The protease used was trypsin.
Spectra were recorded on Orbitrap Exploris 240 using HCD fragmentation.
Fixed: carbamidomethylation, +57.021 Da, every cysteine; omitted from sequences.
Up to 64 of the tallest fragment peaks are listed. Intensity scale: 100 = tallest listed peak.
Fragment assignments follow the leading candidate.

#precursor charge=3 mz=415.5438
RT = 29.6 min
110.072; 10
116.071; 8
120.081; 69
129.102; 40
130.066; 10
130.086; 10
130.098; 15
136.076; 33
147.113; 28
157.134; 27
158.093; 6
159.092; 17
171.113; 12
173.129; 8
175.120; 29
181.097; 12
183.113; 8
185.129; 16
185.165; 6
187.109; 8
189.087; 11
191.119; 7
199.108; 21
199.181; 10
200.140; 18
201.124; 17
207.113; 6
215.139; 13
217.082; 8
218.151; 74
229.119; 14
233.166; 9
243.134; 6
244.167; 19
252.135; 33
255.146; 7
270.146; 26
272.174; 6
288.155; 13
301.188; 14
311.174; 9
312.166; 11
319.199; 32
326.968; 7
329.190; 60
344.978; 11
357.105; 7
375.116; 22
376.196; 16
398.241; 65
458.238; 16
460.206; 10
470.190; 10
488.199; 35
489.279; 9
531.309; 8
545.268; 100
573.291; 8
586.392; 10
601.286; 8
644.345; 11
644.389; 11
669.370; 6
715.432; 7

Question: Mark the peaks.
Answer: y1 +R = 175.120, y2 +P = 272.174, y3 +G = 329.190, y4 +E = 458.238, y5 +S = 545.268, y6 +V = 644.345, b2 +ID = 229.119, b5 +GSD = 488.199, b6 +I = 601.286, y1-NH3 = 158.093, y2-NH3 = 255.146, y3-NH3 = 312.166, b5-H2O = 470.190, a2 = 201.124, a5 = 460.206, a6 = 573.291, int DGSD = 375.116

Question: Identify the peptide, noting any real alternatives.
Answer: IDGSDIVSEGPR
Probability: 0.99
Also possible: none

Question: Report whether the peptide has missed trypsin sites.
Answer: It has none.